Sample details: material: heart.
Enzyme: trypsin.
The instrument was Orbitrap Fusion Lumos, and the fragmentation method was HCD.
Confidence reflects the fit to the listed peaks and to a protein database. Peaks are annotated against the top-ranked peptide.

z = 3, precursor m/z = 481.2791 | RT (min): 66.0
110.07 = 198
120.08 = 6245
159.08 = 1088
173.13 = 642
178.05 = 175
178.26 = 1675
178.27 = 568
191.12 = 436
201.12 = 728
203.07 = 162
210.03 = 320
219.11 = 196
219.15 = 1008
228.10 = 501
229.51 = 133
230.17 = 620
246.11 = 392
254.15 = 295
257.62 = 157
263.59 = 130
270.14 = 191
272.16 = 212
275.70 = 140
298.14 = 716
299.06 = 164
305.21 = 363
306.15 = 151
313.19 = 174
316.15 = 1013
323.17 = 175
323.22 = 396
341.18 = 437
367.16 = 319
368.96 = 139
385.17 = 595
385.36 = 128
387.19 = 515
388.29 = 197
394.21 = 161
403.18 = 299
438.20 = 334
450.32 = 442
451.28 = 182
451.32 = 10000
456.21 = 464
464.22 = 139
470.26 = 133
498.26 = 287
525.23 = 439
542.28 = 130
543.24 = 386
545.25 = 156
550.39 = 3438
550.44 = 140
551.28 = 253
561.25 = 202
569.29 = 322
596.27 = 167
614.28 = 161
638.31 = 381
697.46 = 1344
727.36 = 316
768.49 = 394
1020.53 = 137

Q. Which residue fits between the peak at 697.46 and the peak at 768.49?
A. The residue mass of alanine (A) is 71.04, which matches the gap of 71.03.

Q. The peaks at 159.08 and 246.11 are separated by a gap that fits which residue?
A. Gap: 87.03 | Match: serine (S) | Residue mass: 87.03

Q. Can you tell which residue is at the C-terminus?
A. Lysine (K).

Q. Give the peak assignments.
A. 451.32 -> y1 | 550.39 -> y2 | 275.70 -> y2++ | 697.46 -> y3 | 768.49 -> y4 | 159.08 -> b2 | 246.11 -> b3 | 561.25 -> b6 | 228.10 -> b3-H2O | 341.18 -> b4-H2O | 456.21 -> b5-H2O | 543.24 -> b6-H2O | 727.36 -> b8-H2O | 173.13 -> SI-CO internal | 191.12 -> AF-CO internal | 201.12 -> SI internal | 203.07 -> DS internal | 219.11 -> AF internal | 254.15 -> ASI-H2O internal | 272.16 -> ASI internal | 298.14 -> SID-H2O internal | 316.15 -> SID internal | 387.19 -> ASID internal | 403.18 -> SIDS internal | 120.08 -> imm F | 305.21 -> intact tag

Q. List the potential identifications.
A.
  SASIDSLAFVK(+304.21): 0.99

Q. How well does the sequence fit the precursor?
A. Referenced to the computed m/z of 481.2789, the error is +0.4 ppm.

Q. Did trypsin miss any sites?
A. None were missed.